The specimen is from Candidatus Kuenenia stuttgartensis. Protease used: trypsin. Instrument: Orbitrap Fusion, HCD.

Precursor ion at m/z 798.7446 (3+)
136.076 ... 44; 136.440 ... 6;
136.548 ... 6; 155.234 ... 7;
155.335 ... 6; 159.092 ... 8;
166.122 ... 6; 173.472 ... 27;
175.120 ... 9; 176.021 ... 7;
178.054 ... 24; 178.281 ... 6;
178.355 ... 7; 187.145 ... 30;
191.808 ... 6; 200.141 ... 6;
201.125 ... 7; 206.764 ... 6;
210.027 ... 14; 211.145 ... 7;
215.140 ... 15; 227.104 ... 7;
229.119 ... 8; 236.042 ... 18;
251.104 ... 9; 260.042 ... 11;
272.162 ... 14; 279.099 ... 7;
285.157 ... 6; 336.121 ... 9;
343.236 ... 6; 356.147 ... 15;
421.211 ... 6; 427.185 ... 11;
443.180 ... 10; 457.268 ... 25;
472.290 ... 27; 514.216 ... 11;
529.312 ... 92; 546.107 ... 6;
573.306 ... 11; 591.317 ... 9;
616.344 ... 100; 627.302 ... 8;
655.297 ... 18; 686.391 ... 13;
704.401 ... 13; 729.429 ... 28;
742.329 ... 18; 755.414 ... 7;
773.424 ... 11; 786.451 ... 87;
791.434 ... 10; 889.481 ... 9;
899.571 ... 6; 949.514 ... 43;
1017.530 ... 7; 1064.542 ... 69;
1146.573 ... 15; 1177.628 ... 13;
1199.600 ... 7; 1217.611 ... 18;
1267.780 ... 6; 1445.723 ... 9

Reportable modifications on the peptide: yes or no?
The answer is no.

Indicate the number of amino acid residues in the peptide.
A total of 23 residues.

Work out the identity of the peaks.
175.120 (y1 +R), 472.290 (y4 +PSL), 529.312 (y5 +G), 616.344 (y6 +S), 729.429 (y7 +L), 786.451 (y8 +G), 949.514 (y9 +Y), 1064.542 (y10 +D), 1177.628 (y11 +I), 215.140 (b2 +TI), 272.162 (b3 +G), 591.317 (b6 +VGY), 704.401 (b7 +I), 791.434 (b8 +S), 1017.530 (b10 +PE), 1146.573 (b11 +E), 1217.611 (b12 +A), 1445.723 (b14 +ID), 573.306 (b6-18), 686.391 (b7-18), 773.424 (b8-18), 1199.600 (b12-18), 187.145 (a2), 201.125 (internal IS), 227.104 (internal PE), 229.119 (internal ID), 251.104 (internal DY-28), 279.099 (internal DY), 336.121 (internal DYG), 356.147 (internal PEE), 421.211 (internal GYIS), 427.185 (internal PEEA), 443.180 (internal SPEE), 655.297 (internal PEEAID), 136.076 (Y immonium)

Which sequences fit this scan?
TIGVGYISPEEAIDYGLSGPSLR
ID confidence: 99%

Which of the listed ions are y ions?
y1, y4, y5, y6, y7, y8, y9, y10 and y11.

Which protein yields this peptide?
NADH-quinone oxidoreductase subunit D (nuoD, Q1PWG8, Kuenenia stuttgartiensis), residues 205 to 227.